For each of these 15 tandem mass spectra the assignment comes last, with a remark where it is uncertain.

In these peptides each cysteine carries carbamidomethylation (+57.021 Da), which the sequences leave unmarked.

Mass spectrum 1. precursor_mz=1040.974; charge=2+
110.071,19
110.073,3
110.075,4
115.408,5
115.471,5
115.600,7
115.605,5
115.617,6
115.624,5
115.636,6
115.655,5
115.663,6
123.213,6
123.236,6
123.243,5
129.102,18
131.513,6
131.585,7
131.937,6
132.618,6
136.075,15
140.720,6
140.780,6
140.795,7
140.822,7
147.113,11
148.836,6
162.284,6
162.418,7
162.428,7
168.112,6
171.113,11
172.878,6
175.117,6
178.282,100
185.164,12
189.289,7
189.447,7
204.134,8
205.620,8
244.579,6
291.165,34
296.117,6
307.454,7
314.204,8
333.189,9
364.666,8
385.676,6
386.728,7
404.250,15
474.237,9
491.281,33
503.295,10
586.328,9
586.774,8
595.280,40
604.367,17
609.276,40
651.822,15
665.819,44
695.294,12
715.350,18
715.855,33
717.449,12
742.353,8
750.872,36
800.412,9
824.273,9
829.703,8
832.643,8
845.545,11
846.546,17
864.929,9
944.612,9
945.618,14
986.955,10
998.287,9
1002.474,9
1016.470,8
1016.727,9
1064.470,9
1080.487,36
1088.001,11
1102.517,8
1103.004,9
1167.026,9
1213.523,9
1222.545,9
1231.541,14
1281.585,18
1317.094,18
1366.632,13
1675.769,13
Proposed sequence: none found
Observed mass: 2079.933 Da

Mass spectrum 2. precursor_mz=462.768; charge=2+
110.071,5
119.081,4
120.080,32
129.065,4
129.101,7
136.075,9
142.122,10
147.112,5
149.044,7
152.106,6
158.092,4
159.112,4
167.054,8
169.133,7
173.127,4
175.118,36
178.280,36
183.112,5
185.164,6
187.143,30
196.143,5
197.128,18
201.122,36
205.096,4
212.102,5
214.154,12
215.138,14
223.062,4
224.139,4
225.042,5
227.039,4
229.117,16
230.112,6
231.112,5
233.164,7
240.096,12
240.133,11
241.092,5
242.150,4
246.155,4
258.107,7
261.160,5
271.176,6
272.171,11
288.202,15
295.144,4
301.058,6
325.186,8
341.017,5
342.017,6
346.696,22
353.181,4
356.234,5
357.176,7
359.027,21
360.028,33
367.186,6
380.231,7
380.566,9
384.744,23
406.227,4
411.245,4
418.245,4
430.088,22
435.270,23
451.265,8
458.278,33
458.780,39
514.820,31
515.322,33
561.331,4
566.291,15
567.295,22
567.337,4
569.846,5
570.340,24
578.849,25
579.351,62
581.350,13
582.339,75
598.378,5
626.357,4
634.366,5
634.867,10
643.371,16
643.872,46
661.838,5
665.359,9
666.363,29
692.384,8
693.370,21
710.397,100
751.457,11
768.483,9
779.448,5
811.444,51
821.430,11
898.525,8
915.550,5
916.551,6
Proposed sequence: LTQFFLR (0.95)
Observed mass: 923.521 Da
Order not fixed by the main ion series: none
Interpreted peaks: 120.080 imm(F), 158.092 y(1)-NH3+, 175.118 y(1)+, 187.143 a(2)+, 197.128 b(2)-H2O+, 215.138 b(2)+, 271.176 y(2)-NH3+, 288.202 y(2)+, 325.186 b(3)-H2O+, 406.227 y(6)++, 418.245 y(3)-NH3+, 435.270 y(3)+, 582.339 y(4)+, 693.370 y(5)-NH3+, 710.397 y(5)+, 811.444 y(6)+

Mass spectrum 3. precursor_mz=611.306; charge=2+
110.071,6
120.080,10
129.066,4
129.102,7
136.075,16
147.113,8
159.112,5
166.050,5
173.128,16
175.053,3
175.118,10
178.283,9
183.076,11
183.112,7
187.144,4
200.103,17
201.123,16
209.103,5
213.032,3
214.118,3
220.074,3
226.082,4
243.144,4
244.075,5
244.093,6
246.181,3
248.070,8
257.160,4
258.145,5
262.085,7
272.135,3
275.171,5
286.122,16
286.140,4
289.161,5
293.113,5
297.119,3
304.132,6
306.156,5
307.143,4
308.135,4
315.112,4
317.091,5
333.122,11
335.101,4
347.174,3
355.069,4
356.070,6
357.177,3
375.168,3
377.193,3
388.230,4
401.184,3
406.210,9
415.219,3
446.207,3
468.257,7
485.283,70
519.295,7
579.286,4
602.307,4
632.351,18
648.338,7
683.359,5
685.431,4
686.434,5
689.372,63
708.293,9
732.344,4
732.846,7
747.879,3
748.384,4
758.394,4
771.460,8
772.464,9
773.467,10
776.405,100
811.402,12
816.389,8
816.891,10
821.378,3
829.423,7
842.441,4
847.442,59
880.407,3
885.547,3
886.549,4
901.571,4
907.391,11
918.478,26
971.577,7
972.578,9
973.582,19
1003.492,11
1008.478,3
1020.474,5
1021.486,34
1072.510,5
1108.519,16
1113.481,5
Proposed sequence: no peptide assigned
Observed mass: 1220.597 Da

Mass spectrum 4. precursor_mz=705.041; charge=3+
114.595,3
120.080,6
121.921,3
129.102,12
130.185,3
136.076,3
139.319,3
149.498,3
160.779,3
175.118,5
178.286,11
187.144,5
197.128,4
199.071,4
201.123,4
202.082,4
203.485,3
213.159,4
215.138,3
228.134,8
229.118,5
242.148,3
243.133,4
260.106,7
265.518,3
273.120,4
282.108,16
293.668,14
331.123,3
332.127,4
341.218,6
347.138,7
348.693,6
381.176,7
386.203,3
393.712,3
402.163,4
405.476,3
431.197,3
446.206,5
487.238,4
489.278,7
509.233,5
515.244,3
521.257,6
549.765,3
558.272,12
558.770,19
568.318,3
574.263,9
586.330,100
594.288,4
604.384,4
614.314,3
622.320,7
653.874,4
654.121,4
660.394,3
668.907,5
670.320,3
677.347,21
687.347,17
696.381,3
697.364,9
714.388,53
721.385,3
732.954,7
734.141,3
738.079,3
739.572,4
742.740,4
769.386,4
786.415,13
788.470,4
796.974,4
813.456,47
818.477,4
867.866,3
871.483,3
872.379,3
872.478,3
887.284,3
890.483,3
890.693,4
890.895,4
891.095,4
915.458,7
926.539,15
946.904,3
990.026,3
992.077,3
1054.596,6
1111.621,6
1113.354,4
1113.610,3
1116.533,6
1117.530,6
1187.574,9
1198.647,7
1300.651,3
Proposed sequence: no reliable match
Observed mass: 2112.101 Da

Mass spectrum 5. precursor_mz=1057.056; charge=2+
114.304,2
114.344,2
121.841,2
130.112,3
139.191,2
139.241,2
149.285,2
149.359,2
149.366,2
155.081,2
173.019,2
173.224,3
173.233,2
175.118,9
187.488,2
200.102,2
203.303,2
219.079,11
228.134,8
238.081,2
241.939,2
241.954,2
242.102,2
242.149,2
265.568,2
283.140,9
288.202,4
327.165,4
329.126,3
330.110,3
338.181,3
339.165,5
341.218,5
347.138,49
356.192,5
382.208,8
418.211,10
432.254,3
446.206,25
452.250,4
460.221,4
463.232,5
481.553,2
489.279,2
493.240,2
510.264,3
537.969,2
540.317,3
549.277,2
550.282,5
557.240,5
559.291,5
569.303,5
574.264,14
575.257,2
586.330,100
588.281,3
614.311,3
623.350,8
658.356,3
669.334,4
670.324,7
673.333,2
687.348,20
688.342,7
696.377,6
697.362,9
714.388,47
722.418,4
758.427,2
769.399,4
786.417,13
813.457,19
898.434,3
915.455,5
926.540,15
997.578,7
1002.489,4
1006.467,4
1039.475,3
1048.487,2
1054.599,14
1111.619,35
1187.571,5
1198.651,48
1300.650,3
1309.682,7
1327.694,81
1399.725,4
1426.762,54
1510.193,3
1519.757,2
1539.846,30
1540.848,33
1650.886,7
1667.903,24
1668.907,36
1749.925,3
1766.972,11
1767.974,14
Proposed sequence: no peptide assigned
Observed mass: 2112.097 Da

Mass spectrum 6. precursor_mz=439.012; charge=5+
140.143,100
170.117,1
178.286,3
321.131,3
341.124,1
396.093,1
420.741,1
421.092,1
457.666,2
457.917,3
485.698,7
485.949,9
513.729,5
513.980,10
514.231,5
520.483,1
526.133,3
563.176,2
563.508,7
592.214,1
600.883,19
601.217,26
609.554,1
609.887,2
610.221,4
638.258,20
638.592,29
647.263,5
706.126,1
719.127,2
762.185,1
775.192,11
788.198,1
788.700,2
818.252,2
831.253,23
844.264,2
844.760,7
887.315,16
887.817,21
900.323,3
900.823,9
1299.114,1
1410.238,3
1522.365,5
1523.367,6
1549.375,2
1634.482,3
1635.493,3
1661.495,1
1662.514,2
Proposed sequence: unassigned
Observed mass: 2190.024 Da

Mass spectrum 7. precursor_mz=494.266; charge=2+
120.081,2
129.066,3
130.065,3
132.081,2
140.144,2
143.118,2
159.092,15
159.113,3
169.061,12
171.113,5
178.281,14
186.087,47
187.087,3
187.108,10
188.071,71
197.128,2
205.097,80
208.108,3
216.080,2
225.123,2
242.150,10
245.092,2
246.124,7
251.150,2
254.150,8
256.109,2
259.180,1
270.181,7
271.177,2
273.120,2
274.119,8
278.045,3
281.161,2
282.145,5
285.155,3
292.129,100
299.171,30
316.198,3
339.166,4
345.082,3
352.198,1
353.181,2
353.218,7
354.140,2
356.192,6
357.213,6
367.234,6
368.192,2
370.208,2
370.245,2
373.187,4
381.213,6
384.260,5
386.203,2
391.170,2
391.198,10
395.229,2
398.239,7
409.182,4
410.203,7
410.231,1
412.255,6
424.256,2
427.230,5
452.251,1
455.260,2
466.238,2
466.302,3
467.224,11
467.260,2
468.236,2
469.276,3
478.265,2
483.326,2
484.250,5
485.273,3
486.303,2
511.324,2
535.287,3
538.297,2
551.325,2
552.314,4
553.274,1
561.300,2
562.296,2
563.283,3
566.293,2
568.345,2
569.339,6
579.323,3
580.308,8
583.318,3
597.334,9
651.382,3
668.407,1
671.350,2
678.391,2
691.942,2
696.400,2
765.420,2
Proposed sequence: unassigned
Observed mass: 986.517 Da

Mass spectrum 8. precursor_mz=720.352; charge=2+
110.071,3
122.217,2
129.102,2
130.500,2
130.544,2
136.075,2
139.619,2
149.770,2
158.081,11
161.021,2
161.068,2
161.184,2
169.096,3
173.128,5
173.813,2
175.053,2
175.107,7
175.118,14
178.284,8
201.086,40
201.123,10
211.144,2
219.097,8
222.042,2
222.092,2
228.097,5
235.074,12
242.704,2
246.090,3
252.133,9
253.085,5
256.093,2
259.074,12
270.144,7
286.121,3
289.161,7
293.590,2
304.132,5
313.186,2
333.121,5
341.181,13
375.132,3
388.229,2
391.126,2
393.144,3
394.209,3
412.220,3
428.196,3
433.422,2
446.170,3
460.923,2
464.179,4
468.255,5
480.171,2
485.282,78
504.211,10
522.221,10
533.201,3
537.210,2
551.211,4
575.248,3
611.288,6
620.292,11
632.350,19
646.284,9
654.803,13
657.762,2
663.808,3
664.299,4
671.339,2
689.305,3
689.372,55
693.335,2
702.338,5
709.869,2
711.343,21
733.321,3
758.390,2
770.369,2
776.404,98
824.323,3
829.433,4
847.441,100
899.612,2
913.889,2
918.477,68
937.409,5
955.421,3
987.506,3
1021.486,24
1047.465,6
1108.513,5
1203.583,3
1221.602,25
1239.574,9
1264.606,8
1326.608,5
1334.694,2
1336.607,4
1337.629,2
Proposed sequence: no reliable match
Observed mass: 1438.689 Da

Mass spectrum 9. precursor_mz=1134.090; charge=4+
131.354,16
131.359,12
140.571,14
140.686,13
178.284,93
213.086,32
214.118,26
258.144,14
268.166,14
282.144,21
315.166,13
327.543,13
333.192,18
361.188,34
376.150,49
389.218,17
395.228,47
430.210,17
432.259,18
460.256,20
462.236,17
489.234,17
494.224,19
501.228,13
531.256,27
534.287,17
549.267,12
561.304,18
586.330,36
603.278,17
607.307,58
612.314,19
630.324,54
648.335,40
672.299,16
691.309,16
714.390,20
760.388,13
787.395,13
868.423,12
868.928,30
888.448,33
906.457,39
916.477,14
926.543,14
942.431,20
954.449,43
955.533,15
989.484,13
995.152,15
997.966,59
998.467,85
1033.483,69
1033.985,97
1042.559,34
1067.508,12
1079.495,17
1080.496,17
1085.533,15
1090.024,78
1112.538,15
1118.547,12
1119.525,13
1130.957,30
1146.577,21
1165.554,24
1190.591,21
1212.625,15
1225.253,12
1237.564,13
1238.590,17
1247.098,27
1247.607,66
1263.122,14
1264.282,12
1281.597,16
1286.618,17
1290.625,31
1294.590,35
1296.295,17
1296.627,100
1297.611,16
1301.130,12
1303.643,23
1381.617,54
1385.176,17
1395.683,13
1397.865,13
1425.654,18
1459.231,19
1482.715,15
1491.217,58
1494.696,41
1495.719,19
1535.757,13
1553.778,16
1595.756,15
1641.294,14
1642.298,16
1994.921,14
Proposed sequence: no reliable match
Observed mass: 4532.331 Da

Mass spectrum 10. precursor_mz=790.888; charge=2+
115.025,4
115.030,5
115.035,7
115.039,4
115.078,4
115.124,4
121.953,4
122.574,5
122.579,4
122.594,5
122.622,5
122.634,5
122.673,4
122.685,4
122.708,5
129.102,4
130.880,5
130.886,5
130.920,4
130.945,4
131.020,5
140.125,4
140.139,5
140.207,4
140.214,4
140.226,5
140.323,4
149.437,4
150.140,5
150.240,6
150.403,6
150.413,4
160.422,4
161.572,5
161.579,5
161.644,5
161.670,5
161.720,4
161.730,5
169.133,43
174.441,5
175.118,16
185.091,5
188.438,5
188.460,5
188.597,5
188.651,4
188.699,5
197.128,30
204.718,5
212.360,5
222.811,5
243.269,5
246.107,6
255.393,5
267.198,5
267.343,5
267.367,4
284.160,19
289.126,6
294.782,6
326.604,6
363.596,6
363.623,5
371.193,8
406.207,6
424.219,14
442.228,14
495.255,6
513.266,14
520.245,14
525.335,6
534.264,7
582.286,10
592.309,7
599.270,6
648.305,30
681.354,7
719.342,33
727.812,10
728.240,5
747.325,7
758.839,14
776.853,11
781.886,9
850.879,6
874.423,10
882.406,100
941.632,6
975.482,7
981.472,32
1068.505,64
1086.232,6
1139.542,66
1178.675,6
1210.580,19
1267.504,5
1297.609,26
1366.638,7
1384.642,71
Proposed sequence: no peptide assigned
Observed mass: 1579.761 Da

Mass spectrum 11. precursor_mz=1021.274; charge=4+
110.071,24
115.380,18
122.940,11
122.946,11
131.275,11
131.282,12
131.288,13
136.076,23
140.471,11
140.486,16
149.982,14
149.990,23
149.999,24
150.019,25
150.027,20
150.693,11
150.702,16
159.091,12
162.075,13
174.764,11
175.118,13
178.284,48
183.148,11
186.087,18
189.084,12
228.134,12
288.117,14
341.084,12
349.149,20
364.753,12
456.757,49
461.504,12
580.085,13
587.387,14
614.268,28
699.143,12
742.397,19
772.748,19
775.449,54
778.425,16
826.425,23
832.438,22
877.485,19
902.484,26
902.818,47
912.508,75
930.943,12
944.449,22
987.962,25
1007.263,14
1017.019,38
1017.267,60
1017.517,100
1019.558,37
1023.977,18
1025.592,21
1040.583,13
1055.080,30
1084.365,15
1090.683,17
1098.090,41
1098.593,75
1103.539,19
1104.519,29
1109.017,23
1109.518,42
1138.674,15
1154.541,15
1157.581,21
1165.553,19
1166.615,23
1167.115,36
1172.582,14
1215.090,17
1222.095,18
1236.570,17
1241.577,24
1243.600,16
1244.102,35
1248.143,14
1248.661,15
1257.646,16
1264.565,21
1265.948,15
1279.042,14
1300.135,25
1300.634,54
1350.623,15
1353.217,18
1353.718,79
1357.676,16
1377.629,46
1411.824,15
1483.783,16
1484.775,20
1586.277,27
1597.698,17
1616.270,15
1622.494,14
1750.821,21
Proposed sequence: MRPNDIVYDCLPLYHSAGNIVGIGQCLLHGMTVVIR (0.99)
Observed mass: 4081.067 Da
Order not fixed by the main ion series: M1-D5, I6-V7, Y8-D9, C10-L11, P12-L13, A17-N19, G24-C26, G30-M31, T32-I35
Interpreted peaks: 110.071 imm(H), 136.076 imm(Y), 175.118 y(1)+, 228.134 GIG internal, 456.757 y(8)++, 587.387 y(5)+, 614.268 b(5)+, 742.397 y(13)++, 775.449 y(7)+, 826.425 b(7)+, 832.438 y(23)+++, 902.484 y(25)+++, 902.818 y(25)+++ M+1, 912.508 y(8)+, 944.449 b(15)++, 987.962 b(16)++, 1017.019 p-NH3++++, 1017.267 p-NH3++++ M+1, 1017.517 p-NH3++++ M+2, 1025.592 y(9)+, 1098.090 y(21)++, 1098.593 y(21)++ M+1, 1104.519 b(9)+, 1109.017 b(19)++, 1109.518 b(19)++ M+1, 1138.674 y(10)+, 1165.553 b(20)++, 1166.615 y(22)++, 1167.115 y(22)++ M+1, 1215.090 b(21)++, 1243.600 b(22)++, 1244.102 b(22)++ M+1, 1248.143 y(23)++, 1300.135 b(23)++, 1300.634 b(23)++ M+1, 1353.217 y(25)++, 1377.629 b(11)+, 1483.783 y(13)+, 1484.775 y(13)+ M+1, 1750.821 b(14)+

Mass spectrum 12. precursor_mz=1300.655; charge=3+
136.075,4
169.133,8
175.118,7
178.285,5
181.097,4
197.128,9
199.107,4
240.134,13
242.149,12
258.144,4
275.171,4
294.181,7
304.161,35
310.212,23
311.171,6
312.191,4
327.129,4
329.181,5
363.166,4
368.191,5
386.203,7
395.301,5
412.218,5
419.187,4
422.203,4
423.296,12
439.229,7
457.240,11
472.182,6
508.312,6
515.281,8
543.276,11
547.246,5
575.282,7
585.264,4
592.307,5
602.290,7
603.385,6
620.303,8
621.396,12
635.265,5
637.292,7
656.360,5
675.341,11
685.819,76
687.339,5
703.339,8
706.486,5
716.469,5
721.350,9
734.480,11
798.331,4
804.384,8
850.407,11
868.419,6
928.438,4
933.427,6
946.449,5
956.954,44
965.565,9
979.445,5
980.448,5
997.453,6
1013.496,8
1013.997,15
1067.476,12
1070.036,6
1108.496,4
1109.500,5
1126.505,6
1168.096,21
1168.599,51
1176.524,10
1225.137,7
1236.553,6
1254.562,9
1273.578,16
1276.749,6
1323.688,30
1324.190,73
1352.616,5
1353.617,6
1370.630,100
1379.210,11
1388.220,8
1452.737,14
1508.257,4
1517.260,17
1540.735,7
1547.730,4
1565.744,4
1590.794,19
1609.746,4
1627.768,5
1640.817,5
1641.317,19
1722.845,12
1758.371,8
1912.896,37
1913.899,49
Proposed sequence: GSLQAYTFEEQPTLPVLLPTSSGLPPGWEEKQDER (0.99)
Observed mass: 3898.943 Da
Order not fixed by the main ion series: G1-L3, P12-L14, P15-V16, P19-S21, G23-L24, G27-W28
Interpreted peaks: 136.075 imm(Y), 169.133 PV-CO internal, 175.118 y(1)+, 181.097 PT-H2O internal, 197.128 PV internal, 199.107 PT internal, 240.134 b(3)-H2O+, 242.149 LQ internal, 258.144 b(3)+, 294.181 PTL-H2O internal, 304.161 y(2)+, 310.212 LPV internal, 311.171 SLQ-H2O internal, 312.191 PTL internal, 329.181 SLQ internal, 363.166 QAY internal, 368.191 b(4)-H2O+, 386.203 b(4)+, 419.187 y(3)+, 423.296 LPVL internal, 439.229 b(5)-H2O+, 457.240 b(5)+, 508.312 PTLPV internal, 543.276 PTSSGL internal, 547.246 y(4)+, 592.307 a(6)+, 602.290 b(6)-H2O+, 620.303 b(6)+, 621.396 PTLPVL internal, 637.292 y(10)++, 675.341 y(5)+, 685.819 y(11)++, 703.339 b(7)-H2O+, 721.350 b(7)+, 804.384 y(6)+, 850.407 b(8)-H2O+, 868.419 b(8)+, 933.427 y(7)+, 956.954 y(17)++, 979.445 b(9)-H2O+, 980.448 b(9)-H2O+ M+1, 997.453 b(9)+, 1013.496 y(18)++, 1013.997 y(18)++ M+1, 1070.036 y(19)++, 1108.496 b(10)-H2O+, 1109.500 b(10)-H2O+ M+1, 1126.505 b(10)+, 1168.096 y(21)++, 1168.599 y(21)++ M+1, 1176.524 y(9)+, 1236.553 b(11)-H2O+, 1254.562 b(11)+, 1273.578 y(10)+, 1323.688 y(24)++, 1324.190 y(24)++ M+1, 1352.616 y(11)-H2O+, 1353.617 y(11)-H2O+ M+1, 1370.630 y(11)+, 1379.210 y(25)-NH3++, 1508.257 y(27)-NH3++, 1540.735 y(13)+, 1547.730 b(14)-H2O+, 1565.744 b(14)+, 1609.746 y(14)-H2O+, 1627.768 y(14)+, 1640.817 y(29)++, 1912.896 y(17)+, 1913.899 y(17)+ M+1

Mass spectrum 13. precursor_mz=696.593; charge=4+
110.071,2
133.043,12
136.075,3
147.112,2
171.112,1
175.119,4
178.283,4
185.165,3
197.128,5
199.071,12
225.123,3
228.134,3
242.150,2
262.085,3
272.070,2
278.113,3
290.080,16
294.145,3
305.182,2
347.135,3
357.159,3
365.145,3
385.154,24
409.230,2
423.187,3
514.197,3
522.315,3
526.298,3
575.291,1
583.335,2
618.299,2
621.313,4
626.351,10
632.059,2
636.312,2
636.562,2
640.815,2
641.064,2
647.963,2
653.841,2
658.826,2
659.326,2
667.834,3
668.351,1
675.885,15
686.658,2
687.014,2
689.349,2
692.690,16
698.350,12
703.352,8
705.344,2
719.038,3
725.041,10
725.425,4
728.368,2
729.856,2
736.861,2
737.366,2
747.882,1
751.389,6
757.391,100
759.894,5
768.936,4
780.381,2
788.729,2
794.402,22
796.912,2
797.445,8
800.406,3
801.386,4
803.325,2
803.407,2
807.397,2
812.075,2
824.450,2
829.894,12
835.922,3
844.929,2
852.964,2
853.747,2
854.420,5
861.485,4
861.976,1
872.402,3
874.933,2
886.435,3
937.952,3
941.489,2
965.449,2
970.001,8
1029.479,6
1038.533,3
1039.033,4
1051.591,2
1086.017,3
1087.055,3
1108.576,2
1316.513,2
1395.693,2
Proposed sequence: [-17.0265]-QLCEPPHGCQGSVVSFRPLEIPHR (0.99)
Observed mass: 2782.343 Da
Order not fixed by the main ion series: Q1-L2, C9-Q10, S15-E20, P22-H23
Interpreted peaks: 110.071 imm(H), 133.043 imm(C(cam)), 175.119 y(1)+, 197.128 a(2)+, 225.123 b(2)+, 262.085 CE-CO internal, 272.070 CE-H2O internal, 290.080 CE internal, 357.159 a(3)+, 385.154 b(3)+, 409.230 y(3)+, 423.187 b(7)++, 514.197 b(4)+, 522.315 y(4)+, 626.351 y(10)++, 675.885 y(11)++, 692.690 y(18)+++, 725.041 y(19)+++, 725.425 y(12)++, 757.391 y(20)+++, 768.936 y(13)++, 797.445 y(14)++, 800.406 y(21)+++, 852.964 y(15)-NH3++, 853.747 y(22)+++, 941.489 y(16)++, 970.001 y(17)++, 1038.533 y(18)++, 1039.033 y(18)++ M+1, 1087.055 y(19)++, 1316.513 b(12)-H2O+

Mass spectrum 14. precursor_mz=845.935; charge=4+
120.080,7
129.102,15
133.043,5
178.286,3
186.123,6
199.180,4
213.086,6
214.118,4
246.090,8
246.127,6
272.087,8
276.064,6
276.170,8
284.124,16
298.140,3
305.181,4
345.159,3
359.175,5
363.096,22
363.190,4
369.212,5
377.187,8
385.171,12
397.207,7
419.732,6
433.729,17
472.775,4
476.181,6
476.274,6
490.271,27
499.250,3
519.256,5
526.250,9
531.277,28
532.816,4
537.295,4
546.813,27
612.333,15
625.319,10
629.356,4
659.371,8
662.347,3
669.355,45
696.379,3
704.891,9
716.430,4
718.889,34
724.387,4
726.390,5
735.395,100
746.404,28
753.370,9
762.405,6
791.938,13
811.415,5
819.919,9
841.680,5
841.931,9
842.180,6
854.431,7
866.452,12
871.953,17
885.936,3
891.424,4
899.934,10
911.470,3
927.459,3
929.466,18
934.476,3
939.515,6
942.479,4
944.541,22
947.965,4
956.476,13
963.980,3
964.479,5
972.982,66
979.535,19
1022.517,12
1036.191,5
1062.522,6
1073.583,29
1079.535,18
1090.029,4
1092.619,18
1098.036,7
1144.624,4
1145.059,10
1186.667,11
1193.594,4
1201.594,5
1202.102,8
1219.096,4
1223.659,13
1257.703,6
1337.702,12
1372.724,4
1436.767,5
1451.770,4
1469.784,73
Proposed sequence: FKENPHLIIMNVSDCIPDAIEVVSKPEGTK (0.99)
Observed mass: 3379.711 Da
Order not fixed by the main ion series: F1-K2, E3-N4, P5-H6, P26-E27, G28-K30
Interpreted peaks: 120.080 imm(F), 129.102 y(1)-H2O+, 133.043 imm(C(cam)), 186.123 NV-CO internal, 213.086 PD internal, 214.118 NV internal, 246.090 MN internal, 276.064 DC internal, 276.170 b(2)+, 284.124 PDA internal, 305.181 y(3)+, 345.159 MNV internal, 359.175 IMN internal, 363.096 SDC internal, 377.187 b(6)++, 385.171 PEGT internal, 397.207 IPDA internal, 433.729 b(7)++, 472.775 y(9)++, 476.181 SDCI internal, 490.271 b(8)++, 519.256 b(4)+, 526.250 PDAIE internal, 531.277 y(5)+, 537.295 y(10)++, 546.813 b(9)++, 612.333 b(10)++, 625.319 PDAIEV internal, 629.356 y(12)++, 659.371 y(6)+, 669.355 b(11)++, 718.889 b(12)++, 726.390 y(14)-H2O++, 735.395 y(14)++, 746.404 y(7)+, 753.370 b(6)+, 762.405 b(13)++, 791.938 y(15)++, 819.919 b(14)++, 841.680 p-NH3++++, 841.931 p-NH3++++ M+1, 842.180 p-NH3++++ M+2, 866.452 b(7)+, 871.953 y(16)++, 891.424 b(15)-NH3++, 899.934 b(15)++, 929.466 y(17)++, 944.541 y(9)+, 947.965 b(16)-NH3++, 956.476 b(16)++, 963.980 y(18)-H2O++, 964.479 y(18)-H2O++ M+1, 972.982 y(18)++, 979.535 b(8)+, 1022.517 y(19)++, 1062.522 b(18)++, 1073.583 y(10)+, 1079.535 y(20)++, 1092.619 b(9)+, 1098.036 b(19)++, 1145.059 y(21)++, 1186.667 y(11)+, 1201.594 y(22)++, 1202.102 y(22)++ M+1, 1219.096 b(21)++, 1223.659 b(10)+, 1257.703 y(12)+, 1337.702 b(11)+, 1372.724 y(13)+, 1436.767 b(12)+, 1451.770 y(14)-H2O+, 1469.784 y(14)+

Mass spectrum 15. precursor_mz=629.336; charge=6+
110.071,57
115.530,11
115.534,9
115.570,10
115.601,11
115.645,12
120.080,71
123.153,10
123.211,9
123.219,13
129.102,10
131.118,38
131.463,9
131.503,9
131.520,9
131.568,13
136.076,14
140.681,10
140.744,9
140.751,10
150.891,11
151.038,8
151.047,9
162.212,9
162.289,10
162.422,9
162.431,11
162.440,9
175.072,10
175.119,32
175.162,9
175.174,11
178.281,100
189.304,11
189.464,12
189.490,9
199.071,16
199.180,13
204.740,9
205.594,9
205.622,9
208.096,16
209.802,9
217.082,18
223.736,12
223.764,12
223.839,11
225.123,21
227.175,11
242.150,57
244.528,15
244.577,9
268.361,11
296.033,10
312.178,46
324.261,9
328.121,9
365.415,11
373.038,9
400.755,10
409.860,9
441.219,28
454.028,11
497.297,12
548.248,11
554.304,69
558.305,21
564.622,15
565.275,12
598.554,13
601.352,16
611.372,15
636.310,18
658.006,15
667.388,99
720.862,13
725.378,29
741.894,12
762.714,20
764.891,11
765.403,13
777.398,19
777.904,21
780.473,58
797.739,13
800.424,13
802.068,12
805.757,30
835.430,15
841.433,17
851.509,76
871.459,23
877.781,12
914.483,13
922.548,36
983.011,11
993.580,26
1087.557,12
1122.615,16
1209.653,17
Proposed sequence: LQAGADLHAPLDHGATLLHVAAANGFSEAAALLLEHR (0.90)
Observed mass: 3769.972 Da
Order not fixed by the main ion series: L1-Q2, A3-L17, L18-A21, A22-G25
Interpreted peaks: 110.071 imm(H), 120.080 imm(F), 175.119 y(1)+, 199.071 SE-H2O internal, 199.180 LL-CO internal, 217.082 SE internal, 225.123 b(2)-NH3+, 227.175 LL internal, 242.150 b(2)+, 312.178 y(2)+, 441.219 y(3)+, 497.297 y(9)++, 554.304 y(4)+, 667.388 y(5)+, 780.473 y(6)+, 805.757 b(25)+++, 835.430 y(16)++, 841.433 b(17)++, 851.509 y(7)+, 922.548 y(8)+, 993.580 y(9)+, 1122.615 y(10)+, 1209.653 y(11)+

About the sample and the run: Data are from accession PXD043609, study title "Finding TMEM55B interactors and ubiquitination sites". The sample originates from Homo sapiens. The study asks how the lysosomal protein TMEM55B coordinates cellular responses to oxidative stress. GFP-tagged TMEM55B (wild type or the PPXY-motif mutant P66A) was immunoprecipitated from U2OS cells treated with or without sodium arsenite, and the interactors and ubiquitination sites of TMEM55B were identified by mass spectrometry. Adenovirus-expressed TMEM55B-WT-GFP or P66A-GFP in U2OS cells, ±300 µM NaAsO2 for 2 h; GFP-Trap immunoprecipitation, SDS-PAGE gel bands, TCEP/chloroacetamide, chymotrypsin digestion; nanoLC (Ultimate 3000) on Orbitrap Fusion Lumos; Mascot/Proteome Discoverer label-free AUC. Recorded for this sample: strain: U2OS; material: cells; genotype: overexpression of TMEM55B-GFP; extract: GFP immunoprecipitation, gel bands. Peptides were fragmented with HCD and the spectra were recorded on Orbitrap Fusion Lumos.